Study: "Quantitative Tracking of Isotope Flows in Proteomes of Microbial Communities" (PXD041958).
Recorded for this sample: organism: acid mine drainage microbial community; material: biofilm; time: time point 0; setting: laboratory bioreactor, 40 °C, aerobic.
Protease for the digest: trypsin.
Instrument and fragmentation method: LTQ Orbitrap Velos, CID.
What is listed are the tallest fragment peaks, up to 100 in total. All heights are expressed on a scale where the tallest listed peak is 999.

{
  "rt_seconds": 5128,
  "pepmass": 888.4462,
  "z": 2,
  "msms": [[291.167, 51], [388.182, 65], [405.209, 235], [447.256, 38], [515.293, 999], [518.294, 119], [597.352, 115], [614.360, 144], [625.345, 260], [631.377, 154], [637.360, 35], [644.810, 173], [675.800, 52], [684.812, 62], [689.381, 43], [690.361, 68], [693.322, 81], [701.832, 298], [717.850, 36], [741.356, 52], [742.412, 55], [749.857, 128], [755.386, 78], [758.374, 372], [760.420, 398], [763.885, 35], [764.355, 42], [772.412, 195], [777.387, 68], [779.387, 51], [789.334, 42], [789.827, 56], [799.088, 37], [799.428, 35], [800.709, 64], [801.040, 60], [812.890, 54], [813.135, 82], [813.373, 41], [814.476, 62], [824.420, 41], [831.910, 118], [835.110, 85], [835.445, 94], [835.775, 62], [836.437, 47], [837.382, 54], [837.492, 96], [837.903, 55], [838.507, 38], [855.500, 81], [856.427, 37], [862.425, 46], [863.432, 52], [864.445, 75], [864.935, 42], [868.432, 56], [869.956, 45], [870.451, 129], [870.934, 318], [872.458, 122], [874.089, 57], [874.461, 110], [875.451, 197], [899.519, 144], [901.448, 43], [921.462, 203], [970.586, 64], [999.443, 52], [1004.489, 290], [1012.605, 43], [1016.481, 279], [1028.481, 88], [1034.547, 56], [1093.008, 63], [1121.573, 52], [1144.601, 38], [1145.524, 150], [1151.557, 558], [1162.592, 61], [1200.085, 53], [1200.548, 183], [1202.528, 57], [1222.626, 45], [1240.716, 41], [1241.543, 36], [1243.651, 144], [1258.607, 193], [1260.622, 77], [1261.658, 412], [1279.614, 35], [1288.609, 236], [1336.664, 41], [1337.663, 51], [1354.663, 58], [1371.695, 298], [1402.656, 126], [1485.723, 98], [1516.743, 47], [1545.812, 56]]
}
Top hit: LFLNHFQ[Deamidated]DELINSGK (tentative, 50%); alternatively IFLNHFQ[Deamidated]DELINSGK (tentative, 50%)
Measured neutral mass: 1774.878 Da
Ion assignments (first sequence): {"1151.557": "y10", "760.420": "y7", "758.374": "y13^2", "701.832": "y12^2", "1371.695": "b11", "1004.489": "y9", "1016.481": "b8", "625.345": "b5", "1288.609": "y11", "405.209": "y4", "875.451": "y8", "772.412": "b6", "1258.607": "b10", "644.810": "y11^2", "631.377": "y6", "1145.524": "b9", "749.857": "y13-17^2", "1402.656": "y12", "518.294": "y5", "831.910": "y14^2", "597.352": "a5", "1485.723": "b12", "693.322": "y12-17^2", "755.386": "b6-17", "388.182": "y4-17", "1354.663": "b11-17", "742.412": "y7-18", "291.167": "y3", "901.448": "b7"}